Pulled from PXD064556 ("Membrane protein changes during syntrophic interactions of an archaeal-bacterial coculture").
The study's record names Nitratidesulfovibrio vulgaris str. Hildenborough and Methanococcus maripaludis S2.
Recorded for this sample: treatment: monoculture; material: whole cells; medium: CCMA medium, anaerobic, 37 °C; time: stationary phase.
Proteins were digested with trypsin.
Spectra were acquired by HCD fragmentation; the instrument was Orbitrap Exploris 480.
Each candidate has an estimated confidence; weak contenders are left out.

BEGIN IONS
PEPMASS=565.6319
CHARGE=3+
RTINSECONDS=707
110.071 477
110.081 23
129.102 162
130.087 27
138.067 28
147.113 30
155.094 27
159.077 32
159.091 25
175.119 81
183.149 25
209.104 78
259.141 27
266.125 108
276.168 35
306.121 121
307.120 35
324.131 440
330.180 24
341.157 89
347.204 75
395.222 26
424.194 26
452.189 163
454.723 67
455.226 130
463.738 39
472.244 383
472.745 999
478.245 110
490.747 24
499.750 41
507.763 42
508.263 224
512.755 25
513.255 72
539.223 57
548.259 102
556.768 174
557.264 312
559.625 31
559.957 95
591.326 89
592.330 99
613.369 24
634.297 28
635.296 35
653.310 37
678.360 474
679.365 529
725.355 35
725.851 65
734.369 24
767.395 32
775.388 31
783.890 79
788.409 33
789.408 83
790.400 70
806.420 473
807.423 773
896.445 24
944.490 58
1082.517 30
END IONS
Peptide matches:
* KVQEKWEDEKTFK (confidence 90%)
PTMs: none
Chemical formula: C77H119N19O24
Error: +3.7 ppm
Explained intensity: 10%
Bond coverage: 7 of 12
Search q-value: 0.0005
Source protein: Valine--tRNA ligase (valS, Q6LZP0)
Protein positions: 14-26
Protein's organism: Methanococcus maripaludis
Ion assignments:
m/z 147.113: y1
m/z 395.222: y3
m/z 767.395: y6
m/z 896.445: y7
m/z 1082.517: y8
m/z 734.369: y11 2+
m/z 783.890: y12 2+
m/z 613.369: b5
m/z 129.102: y1-H2O
m/z 130.087: y1-NH3
m/z 725.355: y11-H2O 2+
m/z 725.851: y11-NH3 2+
m/z 775.388: y12-NH3 2+
m/z 513.255: b8-H2O 2+
m/z 559.625: parent-H2O 3+
m/z 559.957: parent-NH3 3+
m/z 159.091: Imm-W
Apparently also in the isolation window: DAHQSLMATR/2 at m/z 565.28, with y1 175.119, y2 276.168, b3 324.131, y3 347.204, b4 452.189, y4 478.245, b5 539.223, y5 591.326, y6 678.360, y7 806.420